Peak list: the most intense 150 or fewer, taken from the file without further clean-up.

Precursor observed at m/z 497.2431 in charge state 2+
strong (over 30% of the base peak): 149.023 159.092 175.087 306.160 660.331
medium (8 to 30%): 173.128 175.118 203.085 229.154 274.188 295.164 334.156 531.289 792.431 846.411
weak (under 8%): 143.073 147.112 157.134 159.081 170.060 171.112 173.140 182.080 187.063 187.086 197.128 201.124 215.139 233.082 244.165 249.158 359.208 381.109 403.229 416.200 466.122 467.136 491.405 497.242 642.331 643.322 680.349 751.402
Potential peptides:
1) FWEQEVR, firm
Modified residues: none
Share of listed intensity explained: 48%
Backbone bonds with an ion: 6 of 6
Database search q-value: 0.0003
Protein match: Phosphoenolpyruvate carboxykinase [GTP], mitochondrial (PCK2, Q16822)
Residues: 602-608
Order taken from the database: none
What each peak is:
159.09,immonium W
175.12,y_1
274.19,y_2
306.16,a_2
334.16,b_2
403.23,y_3
497.24,parent^2
531.29,y_4
660.33,y_5
846.41,y_6

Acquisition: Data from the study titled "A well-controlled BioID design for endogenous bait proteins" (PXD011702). Biological source: Homo sapiens. Sample details: strain: HCT116; material: cells; treatment: doxorubicin and biotin; dose: doxorubicin 1 µM; biotin 50 µM; time: 24 h; medium: McCoy's 5A with dialyzed FBS; extract: streptavidin enrichment of biotinylated proteins. The sample was digested using trypsin. Spectra were acquired on Q Exactive. Where isotope peaks gave a fragment's charge, it was converted to its singly charged m/z.